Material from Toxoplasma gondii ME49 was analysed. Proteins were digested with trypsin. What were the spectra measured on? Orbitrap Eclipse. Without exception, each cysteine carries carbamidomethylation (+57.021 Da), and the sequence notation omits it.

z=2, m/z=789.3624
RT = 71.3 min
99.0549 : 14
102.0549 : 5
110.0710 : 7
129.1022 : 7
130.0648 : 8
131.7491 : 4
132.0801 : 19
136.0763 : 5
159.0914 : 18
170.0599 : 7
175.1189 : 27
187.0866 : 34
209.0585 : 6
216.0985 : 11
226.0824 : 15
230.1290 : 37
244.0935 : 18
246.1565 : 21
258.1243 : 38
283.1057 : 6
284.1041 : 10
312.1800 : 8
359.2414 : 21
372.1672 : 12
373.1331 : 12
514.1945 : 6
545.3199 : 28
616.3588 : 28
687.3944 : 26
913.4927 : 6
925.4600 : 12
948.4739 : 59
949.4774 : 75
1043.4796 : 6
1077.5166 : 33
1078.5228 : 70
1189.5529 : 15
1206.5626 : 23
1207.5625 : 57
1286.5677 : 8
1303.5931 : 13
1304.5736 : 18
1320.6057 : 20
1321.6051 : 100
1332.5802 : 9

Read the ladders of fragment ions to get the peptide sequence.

The precursor, m/z 789.3624 with charge state 2+, has neutral mass 1576.710 Da.

y-ion ladder, read starting at the C-terminus, from H2O plus a proton (19.018):
y1 175.1189: +156.1011 = R
y2 246.1565: +71.0376 = A
y3 359.2414: +113.0849 = L/I
y4 545.3199: +186.0785 = W
y5 616.3588: +71.0389 = A
y6 687.3944: +71.0356 = A
y8 948.4739: +261.0795 = a gap consistent with C(+57.02) + T, or M(+15.99) + N
y9 1077.5166: +129.0427 = E
y10 1206.5626: +129.0460 = E
y11 1320.6057: +114.0431 = N
From the final y ion to the full peptide (MH+): 257.11 = a gap consistent with A + W, or E + Q

b ions, from the N-terminus, starting at a proton (1.007):
b2 258.1243: +257.1170 = a gap consistent with A + W, or E + Q
b3 372.1672: +114.0429 = N
b ion 1332.5802: +960.4130 = residues not identified by this step
From: last b ion; to: whole peptide (MH+ - H2O); difference: 227.13 = a gap consistent with A + R, or L/I + N, or Q + V

Putting the steps together: [257.1170]NEE[261.0795]AAWLAR. This is not a full sequence. Each L may be isoleucine.

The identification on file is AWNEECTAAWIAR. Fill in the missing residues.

257.1170 Da is AW, whose residues add up to 257.116.
261.0795 Da is C[Carbamidomethyl]T, whose residues add up to 261.078.
The whole peptide comes to 1576.709 Da, against 1576.710 measured.

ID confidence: 0.99
Ion assignments: 102.05 imm E | 159.09 imm W | 175.12 y1 | 216.10 NE-CO internal | 226.08 NE-H2O internal | 230.13 a2 | 244.09 NE internal | 246.16 y2 | 258.12 b2 | 359.24 y3 | 372.17 b3 | 373.13 NEE internal | 545.32 y4 | 616.36 y5 | 687.39 y6 | 948.47 y8 | 1077.52 y9 | 1206.56 y10 | 1304.57 a11 | 1320.61 y11 | 1332.58 b11